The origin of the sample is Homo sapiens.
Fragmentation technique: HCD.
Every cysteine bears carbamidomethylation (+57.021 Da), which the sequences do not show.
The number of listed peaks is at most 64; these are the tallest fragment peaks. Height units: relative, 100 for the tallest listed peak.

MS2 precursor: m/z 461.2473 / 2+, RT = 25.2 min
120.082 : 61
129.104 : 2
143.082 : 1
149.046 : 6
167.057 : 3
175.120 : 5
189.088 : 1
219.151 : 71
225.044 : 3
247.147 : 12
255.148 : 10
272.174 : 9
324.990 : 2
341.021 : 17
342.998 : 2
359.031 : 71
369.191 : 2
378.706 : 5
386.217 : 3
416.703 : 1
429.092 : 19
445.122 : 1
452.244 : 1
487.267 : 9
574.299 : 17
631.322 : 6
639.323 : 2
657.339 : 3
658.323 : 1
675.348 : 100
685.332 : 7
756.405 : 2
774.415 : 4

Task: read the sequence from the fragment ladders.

Precursor (2+) at m/z 461.2473: neutral mass 920.480 Da.

Series: y; read from: C-terminus; start: water plus a proton (19.018):
y1 175.120: +156.102 = R
y2 272.174: +97.054 = P
y3 386.217: +114.043 = N
y4 487.267: +101.050 = T
y5 574.299: +87.032 = S
y6 675.348: +101.049 = T
y7 774.415: +99.067 = V
Subtract the last y ion from the whole peptide (MH+): 147.07 = F

The sequence assigned to this spectrum is FVTSTNPR, and its computed mass is 920.472 Da.

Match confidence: 0.99
Peaks accounted for:
120.082	F immonium
175.120	y1
189.088	internal TS
219.151	a2
247.147	b2
255.148	y2-NH3
272.174	y2
369.191	y3-NH3
378.706	y7-H2O^2
386.217	y3
452.244	p-H2O^2
487.267	y4
574.299	y5
657.339	y6-H2O
658.323	y6-NH3
675.348	y6
756.405	y7-H2O
774.415	y7